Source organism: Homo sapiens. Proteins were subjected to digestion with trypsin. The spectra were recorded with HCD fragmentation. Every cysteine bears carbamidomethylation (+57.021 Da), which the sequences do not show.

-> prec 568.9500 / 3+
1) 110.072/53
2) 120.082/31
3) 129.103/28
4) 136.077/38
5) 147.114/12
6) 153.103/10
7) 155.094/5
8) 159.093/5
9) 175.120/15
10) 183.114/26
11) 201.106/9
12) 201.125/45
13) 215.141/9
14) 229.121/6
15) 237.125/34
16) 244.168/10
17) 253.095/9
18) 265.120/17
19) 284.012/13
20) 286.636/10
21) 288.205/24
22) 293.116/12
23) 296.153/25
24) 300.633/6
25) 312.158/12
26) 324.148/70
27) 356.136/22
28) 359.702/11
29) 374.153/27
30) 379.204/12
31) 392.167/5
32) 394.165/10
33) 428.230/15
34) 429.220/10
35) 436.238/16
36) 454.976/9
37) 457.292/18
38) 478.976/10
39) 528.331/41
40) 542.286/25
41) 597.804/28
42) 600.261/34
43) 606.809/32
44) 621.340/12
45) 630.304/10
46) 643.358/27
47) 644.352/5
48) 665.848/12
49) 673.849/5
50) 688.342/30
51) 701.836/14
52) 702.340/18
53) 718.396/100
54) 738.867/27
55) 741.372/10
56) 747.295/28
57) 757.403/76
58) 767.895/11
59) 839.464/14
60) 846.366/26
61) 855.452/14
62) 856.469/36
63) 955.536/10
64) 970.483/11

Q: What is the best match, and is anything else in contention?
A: EVTYELDHPGFQ(deam)IR (confidence 0.99)

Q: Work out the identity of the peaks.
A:
mz,ion
175.120,y_1
288.205,y_2
621.340,y_5
718.396,y_6
359.702,y_6^2
855.452,y_7
428.230,y_7^2
970.483,y_8
542.286,y_9^2
606.809,y_10^2
688.342,y_11^2
738.867,y_12^2
229.121,b_2
597.804,y_10-H2O^2
312.158,b_3-H2O
201.125,a_2
394.165,int. TYE
110.072,immonium H
120.082,immonium F
136.077,immonium Y

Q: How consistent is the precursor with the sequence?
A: Taking 568.9458 as the calculated m/z, the error equals +7.4 ppm.

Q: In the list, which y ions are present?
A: y1, y2, y5, y6, y7, y8, y9, y10, y11 and y12.

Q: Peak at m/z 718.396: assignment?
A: Identity of m/z 718.396: y_6 - the last 6 residues (PGFQIR), charge 1+.